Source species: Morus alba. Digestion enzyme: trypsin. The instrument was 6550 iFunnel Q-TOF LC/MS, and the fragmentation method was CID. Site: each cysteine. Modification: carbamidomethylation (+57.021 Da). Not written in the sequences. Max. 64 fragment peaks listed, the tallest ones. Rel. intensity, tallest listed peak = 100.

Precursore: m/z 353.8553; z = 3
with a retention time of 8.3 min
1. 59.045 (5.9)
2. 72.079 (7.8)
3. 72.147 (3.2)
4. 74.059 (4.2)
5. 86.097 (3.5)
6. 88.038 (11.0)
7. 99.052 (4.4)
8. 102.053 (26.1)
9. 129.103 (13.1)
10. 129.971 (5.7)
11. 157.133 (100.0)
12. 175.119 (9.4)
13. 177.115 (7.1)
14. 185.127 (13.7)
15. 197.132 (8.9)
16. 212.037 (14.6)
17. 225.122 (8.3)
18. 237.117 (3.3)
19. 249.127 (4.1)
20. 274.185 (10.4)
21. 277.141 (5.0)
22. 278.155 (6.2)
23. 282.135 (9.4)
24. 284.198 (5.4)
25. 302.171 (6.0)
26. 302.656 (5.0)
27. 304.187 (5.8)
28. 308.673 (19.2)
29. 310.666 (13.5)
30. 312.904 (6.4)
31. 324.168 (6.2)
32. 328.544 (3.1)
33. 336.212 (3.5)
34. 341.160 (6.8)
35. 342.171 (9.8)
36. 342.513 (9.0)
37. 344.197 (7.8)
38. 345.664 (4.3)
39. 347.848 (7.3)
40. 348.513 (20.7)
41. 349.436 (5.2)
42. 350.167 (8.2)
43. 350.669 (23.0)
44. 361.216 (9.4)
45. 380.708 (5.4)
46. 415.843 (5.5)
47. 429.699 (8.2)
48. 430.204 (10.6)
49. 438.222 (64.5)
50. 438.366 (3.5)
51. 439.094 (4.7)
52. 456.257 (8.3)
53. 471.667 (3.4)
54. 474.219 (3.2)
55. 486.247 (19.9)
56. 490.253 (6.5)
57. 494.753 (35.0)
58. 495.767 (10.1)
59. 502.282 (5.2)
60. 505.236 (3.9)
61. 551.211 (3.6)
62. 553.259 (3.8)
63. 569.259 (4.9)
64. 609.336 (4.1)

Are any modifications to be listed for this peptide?
No, none to report.

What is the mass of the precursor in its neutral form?
The value is 1058.544 Da, the product of (m/z − 1.00728) and 3.

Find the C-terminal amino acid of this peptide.
R = arginine.

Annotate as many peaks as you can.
{"y1": 175.119, "y2": 274.185, "y3": 361.216, "y4": 490.253, "y5²⁺": 302.656, "y6²⁺": 380.708, "y7²⁺": 438.222, "y8²⁺": 494.753, "b2": 185.127, "b4": 456.257, "y3-NH3": 344.197, "y4-NH3²⁺": 237.117, "y7-NH3²⁺": 429.699, "y8-NH3²⁺": 486.247, "b5-NH3²⁺": 277.141, "a2": 157.133, "p-H2O³⁺": 347.848, "imm(V)": 72.079, "imm(L/I)": 86.097, "imm(D)": 88.038, "imm(E)": 102.053}

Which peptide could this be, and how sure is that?
ALDRNESVR (0.99)

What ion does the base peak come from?
The peak at m/z 157.133 is a2: the first 2 residues (AL), charge 1+, minus CO.

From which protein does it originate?
3-hydroxybutyryl-CoA dehydratase (L484_009258, W9SEF1, Morus notabilis), residues 47 to 55.

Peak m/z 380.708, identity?
m/z 380.708 = y6²⁺; the last 6 residues (RNESVR), charge 2+.

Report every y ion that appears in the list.
y1, y2, y3, y4, y5, y6, y7 and y8.